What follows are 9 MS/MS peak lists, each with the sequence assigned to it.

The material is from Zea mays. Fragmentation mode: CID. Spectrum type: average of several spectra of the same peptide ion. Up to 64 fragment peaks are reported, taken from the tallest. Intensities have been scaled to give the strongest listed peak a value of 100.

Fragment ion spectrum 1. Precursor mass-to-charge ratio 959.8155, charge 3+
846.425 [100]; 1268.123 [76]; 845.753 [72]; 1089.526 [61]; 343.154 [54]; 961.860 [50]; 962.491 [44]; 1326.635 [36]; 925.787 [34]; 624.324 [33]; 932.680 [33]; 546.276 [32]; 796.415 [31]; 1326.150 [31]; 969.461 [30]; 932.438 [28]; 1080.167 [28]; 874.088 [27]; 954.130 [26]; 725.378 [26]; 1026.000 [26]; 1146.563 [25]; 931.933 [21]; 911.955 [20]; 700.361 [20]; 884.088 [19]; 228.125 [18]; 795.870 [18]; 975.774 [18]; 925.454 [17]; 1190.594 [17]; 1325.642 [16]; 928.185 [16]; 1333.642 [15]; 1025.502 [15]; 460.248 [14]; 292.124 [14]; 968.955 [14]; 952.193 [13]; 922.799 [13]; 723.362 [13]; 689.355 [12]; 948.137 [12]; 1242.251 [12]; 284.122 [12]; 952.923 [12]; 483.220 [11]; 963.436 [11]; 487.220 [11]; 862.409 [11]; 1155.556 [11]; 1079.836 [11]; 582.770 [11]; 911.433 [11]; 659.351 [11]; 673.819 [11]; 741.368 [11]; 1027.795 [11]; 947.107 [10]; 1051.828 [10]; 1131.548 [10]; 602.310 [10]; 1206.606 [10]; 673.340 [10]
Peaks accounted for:
1268.12,y22 2+
845.75,y22 3+
1089.53,y19 2+
343.15,b3
1326.64,y23 2+ M+2
546.28,y4
1326.15,y23 2+ M+1
969.46,y17 2+ M+1
954.13,precursor-NH3 3+
1026.00,y18 2+ M+1
700.36,b6
884.09,y23 3+
228.13,b2
1325.64,y23 2+
1025.50,y18 2+
968.96,y17 2+
911.43,y16 2+
673.34,y12 2+
Peptide matches:
1. NLDPFLQLDEFTVSKPAGFPDHPHR (prob. 90%)

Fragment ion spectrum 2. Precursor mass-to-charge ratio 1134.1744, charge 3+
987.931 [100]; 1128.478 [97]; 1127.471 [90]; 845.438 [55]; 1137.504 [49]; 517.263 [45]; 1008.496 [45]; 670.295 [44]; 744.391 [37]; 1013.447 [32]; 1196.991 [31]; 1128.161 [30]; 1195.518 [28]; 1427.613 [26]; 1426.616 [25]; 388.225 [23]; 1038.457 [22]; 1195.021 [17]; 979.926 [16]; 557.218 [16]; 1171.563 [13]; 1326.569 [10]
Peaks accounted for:
987.93,y16 2+
1128.48,precursor-NH3 3+
1127.47,b11
845.44,y7
1137.50,y19 2+
517.26,y4
1008.50,y8
670.30,b7
744.39,y6
1128.16,precursor-H2O 3+
1195.52,y20 2+ M+1
1427.61,b14 M+1
1426.62,b14
388.23,y3
1038.46,y17 2+
1195.02,y20 2+
557.22,b6
1171.56,y9
Peptide matches:
1. N(+0.98)GDPTALNDLDPTTPDTFDNNYYTNIEVNR (prob. 90%)

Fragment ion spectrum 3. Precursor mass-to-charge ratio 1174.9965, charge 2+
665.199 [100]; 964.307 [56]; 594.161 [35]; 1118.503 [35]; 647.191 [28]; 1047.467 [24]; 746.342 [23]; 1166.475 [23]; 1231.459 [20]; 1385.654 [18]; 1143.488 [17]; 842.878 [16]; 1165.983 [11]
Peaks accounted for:
665.20,b6
964.31,b9
594.16,b5
1118.50,y10
647.19,b6-H2O
1047.47,y9
746.34,y6
1166.48,precursor-NH3 2+
1231.46,b12
1385.65,y13
842.88,y16 2+
1165.98,precursor-H2O 2+
Peptide matches:
1. M(+15.99)DTDDAPSDPAVASDVNMQEPK (prob. 90%)

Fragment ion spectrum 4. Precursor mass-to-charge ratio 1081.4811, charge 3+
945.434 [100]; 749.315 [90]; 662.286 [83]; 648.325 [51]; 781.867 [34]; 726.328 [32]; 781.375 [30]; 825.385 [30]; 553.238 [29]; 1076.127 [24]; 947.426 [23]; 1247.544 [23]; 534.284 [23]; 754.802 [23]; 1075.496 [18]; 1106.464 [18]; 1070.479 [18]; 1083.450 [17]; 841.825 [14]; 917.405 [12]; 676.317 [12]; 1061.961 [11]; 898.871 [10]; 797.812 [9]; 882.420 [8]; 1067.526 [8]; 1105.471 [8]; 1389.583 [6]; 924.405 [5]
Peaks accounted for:
945.43,y8
749.32,y6
662.29,y5
648.33,b6
553.24,y9 2+
534.28,b5
1061.96,y19 2+
797.81,y14 2+
1105.47,y9
1389.58,y25-H2O 2+
Peptide matches:
1. LGYISNPDEMQSILSSEGDTC(+57.02)PVSPC(+57.02)TER (prob. 90%)

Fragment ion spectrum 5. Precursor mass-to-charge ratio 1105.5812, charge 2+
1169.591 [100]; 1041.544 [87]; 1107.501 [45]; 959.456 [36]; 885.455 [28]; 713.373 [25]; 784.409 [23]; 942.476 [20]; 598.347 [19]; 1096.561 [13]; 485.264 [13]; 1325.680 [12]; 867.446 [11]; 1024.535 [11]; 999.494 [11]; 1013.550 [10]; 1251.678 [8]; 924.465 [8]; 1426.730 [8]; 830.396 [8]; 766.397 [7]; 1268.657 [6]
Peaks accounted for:
1169.59,y11
1041.54,b12
959.46,y9
885.46,b10
713.37,b8
784.41,b9
942.48,b11
598.35,b7
1096.56,precursor-H2O 2+
485.26,b6
1325.68,y13
867.45,b10-H2O
999.49,y21 2+
1013.55,a12
1251.68,b14
924.47,b11-H2O
1426.73,y14
766.40,b9-H2O
1268.66,y12
Peptide matches:
1. LVGGSALDATGVPLPDETLDAAK (prob. 90%)

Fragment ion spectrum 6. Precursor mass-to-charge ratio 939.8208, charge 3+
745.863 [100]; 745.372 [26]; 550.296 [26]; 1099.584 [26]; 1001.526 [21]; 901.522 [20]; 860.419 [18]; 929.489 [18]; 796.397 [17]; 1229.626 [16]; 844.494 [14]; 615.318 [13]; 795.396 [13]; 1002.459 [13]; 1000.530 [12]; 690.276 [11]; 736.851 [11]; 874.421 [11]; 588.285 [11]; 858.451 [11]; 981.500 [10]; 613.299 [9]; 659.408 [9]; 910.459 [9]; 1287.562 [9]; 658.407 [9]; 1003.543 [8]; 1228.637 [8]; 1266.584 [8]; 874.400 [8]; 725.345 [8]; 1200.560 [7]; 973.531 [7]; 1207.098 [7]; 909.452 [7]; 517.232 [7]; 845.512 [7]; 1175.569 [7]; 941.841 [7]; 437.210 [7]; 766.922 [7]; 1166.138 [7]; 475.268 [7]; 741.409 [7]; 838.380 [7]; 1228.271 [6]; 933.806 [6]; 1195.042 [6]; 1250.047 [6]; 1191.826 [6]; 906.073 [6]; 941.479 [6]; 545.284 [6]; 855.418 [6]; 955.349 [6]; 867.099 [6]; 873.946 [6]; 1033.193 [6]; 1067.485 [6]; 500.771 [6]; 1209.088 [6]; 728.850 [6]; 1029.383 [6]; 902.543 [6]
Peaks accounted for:
745.86,y14 2+
745.37,b6
1099.58,b10
901.52,y9
929.49,b8
844.49,y8
795.40,y15 2+
1000.53,b9
736.85,y14-H2O 2+
858.45,b7
658.41,y6
1228.64,b11
909.45,y17 2+
933.81,precursor-H2O 3+
Peptide matches:
1. LLEPYEIAAVEVPEESM(+15.99)GSVVELLGK (prob. 90%)

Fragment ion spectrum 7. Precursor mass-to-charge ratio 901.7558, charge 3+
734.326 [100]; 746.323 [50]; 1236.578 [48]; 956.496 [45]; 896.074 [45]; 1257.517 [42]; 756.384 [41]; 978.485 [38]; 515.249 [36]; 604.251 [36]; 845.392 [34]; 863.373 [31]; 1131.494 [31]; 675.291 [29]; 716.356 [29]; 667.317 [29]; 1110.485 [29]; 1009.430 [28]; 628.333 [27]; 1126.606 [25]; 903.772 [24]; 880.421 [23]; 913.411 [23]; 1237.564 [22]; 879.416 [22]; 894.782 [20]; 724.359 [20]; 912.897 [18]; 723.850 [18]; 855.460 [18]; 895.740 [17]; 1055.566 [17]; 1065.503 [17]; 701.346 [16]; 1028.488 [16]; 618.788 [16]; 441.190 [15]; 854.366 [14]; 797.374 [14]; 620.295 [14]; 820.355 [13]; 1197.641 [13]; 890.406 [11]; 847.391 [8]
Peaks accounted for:
734.33,y12 2+
1236.58,b12
896.07,precursor-NH3 3+
1257.52,y10
978.49,b9
863.37,y15 2+
716.36,b7
1110.49,y9
1009.43,y8
880.42,precursor-CH4SO 3+
913.41,y16 2+ M+1
1237.56,b12 M+1
879.42,b8
912.90,y16 2+
895.74,precursor-H2O 3+
1065.50,b10
854.37,y15-H2O 2+
Peptide matches:
1. LLEAAM(+15.99)AYVSGNPIM(+15.99)TDDEFDQLK (prob. 90%)

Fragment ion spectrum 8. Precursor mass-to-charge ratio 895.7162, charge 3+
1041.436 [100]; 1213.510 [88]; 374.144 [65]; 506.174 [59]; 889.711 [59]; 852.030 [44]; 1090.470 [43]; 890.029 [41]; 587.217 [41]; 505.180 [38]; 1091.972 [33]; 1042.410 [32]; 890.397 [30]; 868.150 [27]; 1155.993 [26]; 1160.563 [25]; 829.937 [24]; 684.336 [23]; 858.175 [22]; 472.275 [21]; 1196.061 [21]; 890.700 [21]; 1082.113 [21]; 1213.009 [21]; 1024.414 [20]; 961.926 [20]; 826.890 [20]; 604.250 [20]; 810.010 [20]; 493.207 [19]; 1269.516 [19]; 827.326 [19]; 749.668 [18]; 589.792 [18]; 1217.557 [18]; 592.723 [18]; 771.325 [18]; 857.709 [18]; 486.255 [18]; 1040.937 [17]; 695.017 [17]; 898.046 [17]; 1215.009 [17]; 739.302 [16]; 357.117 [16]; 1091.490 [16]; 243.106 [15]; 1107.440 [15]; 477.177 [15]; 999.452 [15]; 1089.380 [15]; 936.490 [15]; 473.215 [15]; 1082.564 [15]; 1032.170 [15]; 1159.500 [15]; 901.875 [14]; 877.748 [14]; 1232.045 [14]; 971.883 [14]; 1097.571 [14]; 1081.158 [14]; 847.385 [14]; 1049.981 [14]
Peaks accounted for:
1041.44,y17 2+
1213.51,y20 2+
374.14,b3
889.71,precursor-H2O 3+
852.03,y21 3+
890.03,precursor-NH3 3+
587.22,b5-NH3
505.18,b4
472.28,y4
604.25,b5
771.33,y19 3+
357.12,b3-NH3
1107.44,b18 2+
473.22,internal-QNMV
847.39,y14 2+
Peptide matches:
1. MQNMVC(+57.02)VETMMHLTC(+57.02)TN(+0.98)MPVEK (prob. 85%)

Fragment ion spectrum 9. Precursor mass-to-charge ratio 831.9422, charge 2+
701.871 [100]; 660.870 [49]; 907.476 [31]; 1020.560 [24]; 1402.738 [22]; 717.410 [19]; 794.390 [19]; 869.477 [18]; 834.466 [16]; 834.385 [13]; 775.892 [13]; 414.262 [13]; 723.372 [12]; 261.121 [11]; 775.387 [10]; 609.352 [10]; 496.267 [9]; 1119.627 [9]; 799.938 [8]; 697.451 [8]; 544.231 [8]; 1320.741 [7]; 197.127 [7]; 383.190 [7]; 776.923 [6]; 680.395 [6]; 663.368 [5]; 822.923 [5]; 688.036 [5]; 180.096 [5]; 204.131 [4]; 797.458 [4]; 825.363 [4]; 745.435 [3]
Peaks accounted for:
701.87,y14 2+
907.48,y9
1020.56,y10
1402.74,y14
794.39,y8
869.48,b8
775.89,y15 2+ M+1
261.12,b2
775.39,y15 2+
609.35,internal-PGEVIL
496.27,internal-PGEVI
1119.63,y11
799.94,precursor-CH4SO 2+
544.23,b5
197.13,b2-CH4SO
383.19,internal-PGEV
822.92,precursor-H2O 2+
204.13,y2
Peptide matches:
1. LM(+15.99)PGEVILASLDGFGK (prob. 99%)